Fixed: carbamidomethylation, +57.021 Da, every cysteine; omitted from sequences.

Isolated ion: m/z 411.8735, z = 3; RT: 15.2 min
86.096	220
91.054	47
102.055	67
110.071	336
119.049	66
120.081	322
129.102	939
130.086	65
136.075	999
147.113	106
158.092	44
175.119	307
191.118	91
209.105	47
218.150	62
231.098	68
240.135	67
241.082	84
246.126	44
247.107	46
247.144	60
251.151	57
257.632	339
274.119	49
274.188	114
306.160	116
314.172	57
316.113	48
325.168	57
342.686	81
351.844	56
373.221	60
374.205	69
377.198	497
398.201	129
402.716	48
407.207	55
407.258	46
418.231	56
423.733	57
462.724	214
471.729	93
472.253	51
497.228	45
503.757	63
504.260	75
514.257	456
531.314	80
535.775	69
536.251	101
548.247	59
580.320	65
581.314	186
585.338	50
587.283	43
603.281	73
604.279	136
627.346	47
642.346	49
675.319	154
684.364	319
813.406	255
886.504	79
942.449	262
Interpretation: YKEEGLHAMR (secure, 99%)
Precursor error: +1.2 ppm; Explained intensity: 57%; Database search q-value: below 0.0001; Protein match: RNA recognition motif-containing protein (TGME49_268200, A0A125YJ75); Protein positions: 255-264; Protein's organism: Toxoplasma gondii; Residues the ladder does not order: none
Peak assignments:
86.096	220 <imm L/I>
91.054	47 <?>
102.055	67 <imm E>
110.071	336 <imm H>
119.049	66 <?>
120.081	322 <?>
129.102	939 <?>
130.086	65 <?>
136.075	999 <imm Y>
147.113	106 <?>
158.092	44 <y1-17>
175.119	307 <y1>
191.118	91 <?>
209.105	47 <int(HA)>
218.150	62 <?>
231.098	68 <?>
240.135	67 <?>
241.082	84 <?>
246.126	44 <?>
247.107	46 <?>
247.144	60 <?>
251.151	57 <int(LH)>
257.632	339 <y4^2>
274.119	49 <?>
274.188	114 <?>
306.160	116 <y2>
314.172	57 <y5^2>
316.113	48 <int(EEG)>
325.168	57 <?>
342.686	81 <y6^2>
351.844	56 <?>
373.221	60 <?>
374.205	69 <?>
377.198	497 <y3>
398.201	129 <y7-18^2>
402.716	48 <?>
407.207	55 <y7^2>
407.258	46 <?>
418.231	56 <?>
423.733	57 <?>
462.724	214 <y8-18^2>
471.729	93 <y8^2>
472.253	51 <?>
497.228	45 <y4-17>
503.757	63 <?>
504.260	75 <?>
514.257	456 <y4>
531.314	80 <?>
535.775	69 <y9^2>
536.251	101 <?>
548.247	59 <?>
580.320	65 <?>
581.314	186 <?>
585.338	50 <?>
587.283	43 <?>
603.281	73 <?>
604.279	136 <?>
627.346	47 <y5>
642.346	49 <?>
675.319	154 <?>
684.364	319 <y6>
813.406	255 <y7>
886.504	79 <?>
942.449	262 <y8>

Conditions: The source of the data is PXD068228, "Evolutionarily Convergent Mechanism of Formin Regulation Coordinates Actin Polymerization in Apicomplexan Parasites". The sample was taken from Toxoplasma gondii ME49. Recorded for this sample: strain: ME49; extract: in-gel tryptic digest. Protein cleavage by trypsin. Tandem mass spectra were obtained on Orbitrap Eclipse.